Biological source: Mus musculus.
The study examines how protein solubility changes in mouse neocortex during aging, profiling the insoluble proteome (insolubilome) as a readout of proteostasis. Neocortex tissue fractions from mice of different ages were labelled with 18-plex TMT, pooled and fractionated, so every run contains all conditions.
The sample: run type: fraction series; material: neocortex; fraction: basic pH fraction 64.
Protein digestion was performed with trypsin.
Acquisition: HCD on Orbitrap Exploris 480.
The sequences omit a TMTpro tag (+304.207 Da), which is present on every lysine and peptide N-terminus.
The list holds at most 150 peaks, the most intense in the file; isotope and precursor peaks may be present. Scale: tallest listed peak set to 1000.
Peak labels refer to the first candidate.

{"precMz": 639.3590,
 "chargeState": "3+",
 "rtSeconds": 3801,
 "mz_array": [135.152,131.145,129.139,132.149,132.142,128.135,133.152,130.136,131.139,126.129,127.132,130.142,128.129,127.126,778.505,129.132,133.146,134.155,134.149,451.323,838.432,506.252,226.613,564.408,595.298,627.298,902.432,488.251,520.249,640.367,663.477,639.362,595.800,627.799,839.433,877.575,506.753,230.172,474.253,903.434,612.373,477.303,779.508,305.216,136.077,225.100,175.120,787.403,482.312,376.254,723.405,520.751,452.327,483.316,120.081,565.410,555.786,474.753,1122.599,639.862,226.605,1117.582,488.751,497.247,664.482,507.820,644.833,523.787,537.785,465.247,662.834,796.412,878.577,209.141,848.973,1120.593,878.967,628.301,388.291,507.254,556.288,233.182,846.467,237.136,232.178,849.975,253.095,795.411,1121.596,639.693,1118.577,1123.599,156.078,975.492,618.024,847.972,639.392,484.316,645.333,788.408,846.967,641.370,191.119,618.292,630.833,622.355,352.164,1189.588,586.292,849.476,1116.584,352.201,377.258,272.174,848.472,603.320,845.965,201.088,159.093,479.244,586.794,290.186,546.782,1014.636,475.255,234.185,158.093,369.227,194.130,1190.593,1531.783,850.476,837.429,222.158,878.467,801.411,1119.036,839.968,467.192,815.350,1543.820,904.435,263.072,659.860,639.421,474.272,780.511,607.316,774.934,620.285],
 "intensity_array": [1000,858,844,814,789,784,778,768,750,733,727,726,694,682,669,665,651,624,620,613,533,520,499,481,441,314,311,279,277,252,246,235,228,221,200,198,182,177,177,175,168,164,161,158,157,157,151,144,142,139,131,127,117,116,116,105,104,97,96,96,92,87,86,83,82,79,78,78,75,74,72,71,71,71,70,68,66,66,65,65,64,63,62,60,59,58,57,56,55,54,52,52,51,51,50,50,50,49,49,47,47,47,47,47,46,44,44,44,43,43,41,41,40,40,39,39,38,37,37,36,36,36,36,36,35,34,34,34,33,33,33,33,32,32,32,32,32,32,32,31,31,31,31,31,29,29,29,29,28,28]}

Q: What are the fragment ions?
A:
| m/z | ion |
|---|---|
| 451.323 | y1 +K |
| 564.408 | y2 +I |
| 663.477 | y3 +V |
| 778.505 | y4 +D |
| 877.575 | y5 +V |
| 1014.636 | y6 +H |
| 507.820 | y6++ |
| 376.254 | b1 +A |
| 477.303 | b2 +T |
| 787.403 | b4 +YM[+15.9949] |
| 902.432 | b5 +D |
| 520.249 | b6++ +H |
| 627.298 | b8++ +VD |
| 622.355 | b3-H2O |
| 723.405 | b4-CH4SO |
| 838.432 | b5-CH4SO |
| 975.492 | b6-CH4SO |
| 1189.588 | b8-CH4SO |
| 618.292 | b8-H2O++ |
| 612.373 | a3 |
| 618.024 | parent-CH4SO+++ |
| 639.362 | parent+++ |
| 352.164 | internal-DHV |
| 467.192 | internal-DHVD |
| 136.077 | Y immonium |
| 305.216 | tag ion |
| 126.129 | reporter |
| 127.126 | reporter |
| 127.132 | reporter |
| 128.129 | reporter |
| 128.135 | reporter |
| 129.132 | reporter |
| 129.139 | reporter |
| 130.136 | reporter |
| 130.142 | reporter |
| 131.139 | reporter |
| 131.145 | reporter |
| 132.142 | reporter |
| 132.149 | reporter |
| 133.146 | reporter |
| 133.152 | reporter |
| 134.149 | reporter |
| 134.155 | reporter |
| 135.152 | reporter |
| 377.258 | b1 isotope |
| 452.327 | y1 isotope |
| 520.751 | b6++ isotope |
| 565.410 | y2 isotope |
| 627.799 | b8++ isotope |
| 628.301 | b8++ 2nd isotope |
| 639.693 | parent+++ isotope |
| 664.482 | y3 isotope |
| 779.508 | y4 isotope |
| 780.511 | y4 2nd isotope |
| 788.408 | b4 isotope |
| 839.433 | b5-CH4SO isotope |
| 878.577 | y5 isotope |
| 903.434 | b5 isotope |
| 904.435 | b5 2nd isotope |
| 1190.593 | b8-CH4SO isotope |

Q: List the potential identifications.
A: ATYM[+15.9949]DHVDVIK, very strong

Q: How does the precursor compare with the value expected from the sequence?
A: A theoretical m/z of 639.3530 puts the error at +9.5 ppm.

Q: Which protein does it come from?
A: Outer kinetochore KNL1 complex subunit ZWINT (Zwint, Q9CQU5), residues 107 to 117.

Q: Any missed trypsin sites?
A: It has none.

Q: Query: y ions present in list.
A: y1, y2, y3, y4, y5 and y6.